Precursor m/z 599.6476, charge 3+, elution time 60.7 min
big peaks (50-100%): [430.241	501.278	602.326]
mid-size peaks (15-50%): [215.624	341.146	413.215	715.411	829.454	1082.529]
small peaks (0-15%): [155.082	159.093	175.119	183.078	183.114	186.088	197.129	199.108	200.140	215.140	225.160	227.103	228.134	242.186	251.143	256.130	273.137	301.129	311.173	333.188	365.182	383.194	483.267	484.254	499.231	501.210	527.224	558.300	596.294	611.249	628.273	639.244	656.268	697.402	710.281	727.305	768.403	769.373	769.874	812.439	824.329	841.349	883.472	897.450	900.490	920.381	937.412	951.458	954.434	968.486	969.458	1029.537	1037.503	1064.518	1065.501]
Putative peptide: LKPENWEANLTAPGTR
Reliability: very strong, 99%
Modifications: none
Theoretical neutral mass: 1795.9217 Da
Explained intensity: 88%
Protein: Plastid lipid-associated protein/fibrillin conserved domain-containing protein (CHLRE_09g401350v5, A8J1I3)
Location: 77-92
Protein's organism: Chlamydomonas reinhardtii
Neutral mass: 1795.921 Da
Assigned peaks: 155.082 (int(PG)) | 159.093 (W immonium) | 175.119 (y1) | 186.088 (int(AN)) | 197.129 (int(LT-H2O)) | 199.108 (int(PE-CO)) | 200.140 (int(NL-CO)) | 215.140 (int(LT)) | 215.624 (y4++) | 225.160 (b2-NH3) | 227.103 (int(PE)) | 228.134 (int(NL)) | 242.186 (b2) | 251.143 (y5++) | 256.130 (int(PGT)) | 273.137 (int(NW-CO)) | 301.129 (int(NW)) | 333.188 (y3) | 341.146 (int(PEN)) | 413.215 (y4-NH3) | 430.241 (y4) | 483.267 (y5-H2O) | 484.254 (y5-NH3) | 501.210 (int(NWEA)) | 501.278 (y5) | 527.224 (int(PENW)) | 602.326 (y6) | 656.268 (int(PENWE)) | 697.402 (y7-H2O) | 715.411 (y7) | 727.305 (int(PENWEA)) | 768.403 (b6) | 769.373 (y14-H2O++) | 769.874 (y14-H2O++ M+1) | 829.454 (y8) | 883.472 (y9-NH3) | 897.450 (b7) | 900.490 (y9) | 951.458 (b8-NH3) | 968.486 (b8) | 1029.537 (y10) | 1064.518 (b9-H2O) | 1065.501 (b9-NH3) | 1082.529 (b9)

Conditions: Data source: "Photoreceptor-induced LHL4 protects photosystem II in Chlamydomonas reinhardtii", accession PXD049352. The sample comes from Chlamydomonas reinhardtii. Mildly lysed cells crosslinked with DMTMM, thylakoids purified and separated by BN-PAGE; LHL4 bands excised, re-crosslinked, in-gel digested; 180 min LC gradient, Orbitrap Exploris 480, stepped HCD, charge 3-8. The digest was prepared with trypsin. Measurements were performed with Orbitrap Exploris 480 as the instrument.